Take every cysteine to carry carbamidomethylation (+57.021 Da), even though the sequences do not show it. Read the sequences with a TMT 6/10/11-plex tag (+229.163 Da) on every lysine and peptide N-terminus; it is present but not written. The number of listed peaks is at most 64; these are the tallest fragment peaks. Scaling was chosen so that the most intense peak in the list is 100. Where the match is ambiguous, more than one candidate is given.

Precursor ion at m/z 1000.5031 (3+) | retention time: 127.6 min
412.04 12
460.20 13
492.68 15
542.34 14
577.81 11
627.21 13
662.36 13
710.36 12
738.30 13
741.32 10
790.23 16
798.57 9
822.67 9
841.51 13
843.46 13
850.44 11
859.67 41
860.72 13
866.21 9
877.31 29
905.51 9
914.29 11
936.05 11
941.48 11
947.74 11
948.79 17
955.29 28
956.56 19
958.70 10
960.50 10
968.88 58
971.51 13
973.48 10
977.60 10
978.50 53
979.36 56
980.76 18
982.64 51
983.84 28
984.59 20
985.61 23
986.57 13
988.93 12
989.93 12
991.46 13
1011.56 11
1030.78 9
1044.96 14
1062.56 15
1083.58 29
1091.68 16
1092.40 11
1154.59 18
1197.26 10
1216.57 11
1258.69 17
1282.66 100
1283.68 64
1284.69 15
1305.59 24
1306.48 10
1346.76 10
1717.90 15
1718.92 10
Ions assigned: 460.20 [y4+] | 662.36 [y6+] | 790.23 [y7+] | 877.31 [y8+] | 978.50 [y9+] | 1091.68 [y10+] | 1305.59 [y12+] | 1717.90 [y16+] | 859.67 [y16++] | 984.59 [b8+] | 1083.58 [b9+] | 1154.59 [b10+] | 1282.66 [b11+] | 798.57 [b14++] | 905.51 [b16++] | 955.29 [b17++] | 1011.56 [b18++] | 960.50 [y9-H2O+] | 956.56 [a8+] | 1283.68 [b11+ isotope] | 1306.48 [y12+ isotope] | 1718.92 [y16+ isotope]
Assignment: APSAGLEEVAQPESVDVITSQSDSPTR [highly likely]
Formula: C123[13C]4H208N33[15N]O49; Precursor error: -2.0 ppm; Share of listed intensity explained: 45%; Cleavages seen: 13 of 26; Protein: Actin remodeling regulator NHS (NHS, Q6T4R5); Residues: 1306-1332; Precursor neutral mass: 2998.487 Da; Order not fixed by the main ion series: A1-E8, P12-S14, S22-D23, S24-R27

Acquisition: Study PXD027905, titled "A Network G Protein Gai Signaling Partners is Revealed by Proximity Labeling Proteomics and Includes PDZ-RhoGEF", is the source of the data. The sample was sourced from Homo sapiens. The protease here was trypsin. The peptide ions were fragmented by CID; the mass spectrometer was Orbitrap Fusion. Fragments were measured at unit resolution, so match them within 0.5 m/z.